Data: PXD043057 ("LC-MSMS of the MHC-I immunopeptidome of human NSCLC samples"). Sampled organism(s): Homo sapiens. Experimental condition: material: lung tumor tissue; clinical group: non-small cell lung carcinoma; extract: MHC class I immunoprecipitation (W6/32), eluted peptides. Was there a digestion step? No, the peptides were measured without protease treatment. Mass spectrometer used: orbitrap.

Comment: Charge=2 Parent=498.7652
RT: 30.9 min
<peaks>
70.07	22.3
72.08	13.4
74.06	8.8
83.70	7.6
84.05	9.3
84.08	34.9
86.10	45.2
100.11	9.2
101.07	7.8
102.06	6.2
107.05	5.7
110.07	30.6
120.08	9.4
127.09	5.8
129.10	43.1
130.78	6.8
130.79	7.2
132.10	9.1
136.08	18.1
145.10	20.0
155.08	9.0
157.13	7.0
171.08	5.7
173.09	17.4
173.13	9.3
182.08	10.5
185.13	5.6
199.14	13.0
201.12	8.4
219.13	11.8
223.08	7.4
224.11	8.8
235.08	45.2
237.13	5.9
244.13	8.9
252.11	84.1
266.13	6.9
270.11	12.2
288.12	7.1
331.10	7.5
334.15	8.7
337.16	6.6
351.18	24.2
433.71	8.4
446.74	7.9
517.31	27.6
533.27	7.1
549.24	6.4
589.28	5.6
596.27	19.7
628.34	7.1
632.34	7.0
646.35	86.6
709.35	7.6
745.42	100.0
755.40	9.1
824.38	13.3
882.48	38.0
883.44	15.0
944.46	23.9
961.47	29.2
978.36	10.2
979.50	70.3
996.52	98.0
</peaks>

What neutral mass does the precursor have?
By the relation M = (m/z − 1.00728) × 2, M is 995.516 Da.

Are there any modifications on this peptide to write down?
No.

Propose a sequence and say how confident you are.
NHVEGTARL, probability 99%

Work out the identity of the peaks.
745.42 -> y7, 996.52 -> precursor, 646.35 -> y6, 252.11 -> b2, 86.10 -> Imm-L/I, 235.08 -> b2-NH3, 882.48 -> y8, 110.07 -> Imm-H, 517.31 -> y5, 351.18 -> b3, 72.08 -> Imm-V, 84.05 -> Imm-E-H2O, 132.10 -> y1, 74.06 -> Imm-T, 224.11 -> a2, 334.15 -> b3-NH3, 628.34 -> y6-H2O, 102.06 -> Imm-E, 237.13 -> HV internal
Probably mixed in: ATDIDKNGY [z=2] - 173.09 -> b2, 182.08 -> y1, 288.12 -> b3, 596.27 -> y5, 709.35 -> y6, 824.38 -> y7